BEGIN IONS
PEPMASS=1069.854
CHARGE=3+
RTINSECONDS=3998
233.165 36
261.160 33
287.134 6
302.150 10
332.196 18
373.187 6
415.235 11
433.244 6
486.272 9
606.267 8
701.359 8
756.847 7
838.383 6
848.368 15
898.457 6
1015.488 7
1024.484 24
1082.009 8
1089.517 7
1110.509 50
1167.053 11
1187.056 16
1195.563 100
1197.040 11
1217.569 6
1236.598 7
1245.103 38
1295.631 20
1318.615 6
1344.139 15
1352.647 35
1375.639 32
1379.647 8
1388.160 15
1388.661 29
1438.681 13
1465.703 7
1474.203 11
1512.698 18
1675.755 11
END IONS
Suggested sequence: LFATANTVGLGDTTGLYHGTQQINQGQMDR
Assignment confidence: 0.99
Modified residues: none
Elemental formula: C136H215N41O47S
Backbone bonds with an ion: 19 of 29
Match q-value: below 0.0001
Source protein: Cobaltochelatase subunit CobS (Pden_2189, A1B437)
Residues: 177-206
Organism: Paracoccus denitrificans
Neutral mass: 3206.540 Da
Order taken from the database: L1-F2, T13-L16, Q22-I23, N24-Q25, G26-R30
Identified fragments: 606.267 [y5], 848.368 [y7], 1089.517 [y9], 1217.569 [y10], 1318.615 [y11], 1375.639 [y12], 1512.698 [y13], 756.847 [y13^2], 1675.755 [y14], 838.383 [y14^2], 1024.484 [y18^2], 1082.009 [y19^2], 1110.509 [y20^2], 1167.053 [y21^2], 1195.563 [y22^2], 1245.103 [y23^2], 1295.631 [y24^2], 1352.647 [y25^2], 1388.160 [y26^2], 1438.681 [y27^2], 1474.203 [y28^2], 261.160 [b2], 332.196 [b3], 433.244 [b4], 1015.488 [y18-H2O^2], 1187.056 [y22-NH3^2], 1344.139 [y25-NH3^2], 1379.647 [y26-NH3^2], 415.235 [b4-H2O], 486.272 [b5-H2O], 701.359 [b7-H2O], 233.165 [a2], 287.134 [internal-TAN], 1388.661 [y26^2 13C]

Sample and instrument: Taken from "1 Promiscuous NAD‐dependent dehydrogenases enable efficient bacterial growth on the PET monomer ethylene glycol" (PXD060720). Species of origin: Paracoccus denitrificans SD1. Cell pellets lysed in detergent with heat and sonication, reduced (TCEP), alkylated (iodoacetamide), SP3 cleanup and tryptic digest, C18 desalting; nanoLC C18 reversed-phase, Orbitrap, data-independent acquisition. Experimental condition: material: cells. The protein sample was treated with trypsin for digestion. Instrument: Orbitrap Exploris 480, HCD.